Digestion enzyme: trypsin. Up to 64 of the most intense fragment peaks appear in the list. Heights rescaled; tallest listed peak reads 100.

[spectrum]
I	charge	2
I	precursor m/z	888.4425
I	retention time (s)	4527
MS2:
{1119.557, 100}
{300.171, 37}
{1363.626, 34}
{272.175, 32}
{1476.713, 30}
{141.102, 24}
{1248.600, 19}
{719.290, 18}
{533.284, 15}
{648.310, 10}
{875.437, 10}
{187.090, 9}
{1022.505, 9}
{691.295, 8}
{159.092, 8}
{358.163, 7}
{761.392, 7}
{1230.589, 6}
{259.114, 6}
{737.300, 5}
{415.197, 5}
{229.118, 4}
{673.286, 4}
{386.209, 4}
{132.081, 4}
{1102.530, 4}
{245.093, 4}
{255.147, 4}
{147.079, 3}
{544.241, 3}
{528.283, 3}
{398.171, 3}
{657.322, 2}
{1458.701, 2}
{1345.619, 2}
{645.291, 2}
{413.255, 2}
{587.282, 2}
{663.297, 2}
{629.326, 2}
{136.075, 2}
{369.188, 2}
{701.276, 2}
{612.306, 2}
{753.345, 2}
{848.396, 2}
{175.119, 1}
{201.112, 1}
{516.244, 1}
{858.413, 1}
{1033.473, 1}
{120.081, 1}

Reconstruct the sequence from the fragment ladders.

The uncharged mass of the precursor at m/z 888.4425 (2+) is 1774.870 Da.

y ladder, read from the C-terminal end, beginning with water plus a proton (19.018):
y1 175.119: +156.101 = R
y2 272.175: +97.056 = P
y4 533.284: +261.109 = a gap (could be F + N, in either order)
y5 648.310: +115.026 = D
y6 761.392: +113.082 = L/I
y7 875.437: +114.045 = N
y8 1022.505: +147.068 = F
y9 1119.557: +97.052 = P
y10 1248.600: +129.043 = E
y11 1363.626: +115.026 = D
y12 1476.713: +113.087 = L/I
MH+ exceeds the last y ion by 299.16, corresponding to a gap (could be L/I + W, in either order)

b ions, from the N-terminus, starting at a proton (1.007):
b2 300.171: +299.164 = a gap (could be L/I + W, in either order)
b3 413.255: +113.084 = L/I
b4 528.283: +115.028 = D
b5 657.322: +129.039 = E

Result: (299.164 Da)LDEPFNLD(261.109 Da)PR, incomplete where a mass is shown. Mass does not tell L from I, so L stands for either.

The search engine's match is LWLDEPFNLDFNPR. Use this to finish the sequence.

- LW: calculated 299.163, observed 299.164
- FN: calculated 261.111, observed 261.109
The whole peptide comes to 1774.868 Da, against 1774.870 measured.

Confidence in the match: very high
Peak labels:
ion	m/z
imm F	120.081
imm W	159.092
y1	175.119
LD internal	229.118
y2-NH3	255.147
y2	272.175
b2	300.171
LDE internal	358.163
y3-NH3	369.188
b3	413.255
WLD internal	415.197
b4	528.283
y4	533.284
WLDE internal	544.241
PFNLD internal	587.282
a5	629.326
y5	648.310
b5	657.322
y6	761.392
y7-NH3	858.413
y7	875.437
y8	1022.505
y9-NH3	1102.530
y9	1119.557
y10-H2O	1230.589
y10	1248.600
y11-H2O	1345.619
y11	1363.626
y12-H2O	1458.701
y12	1476.713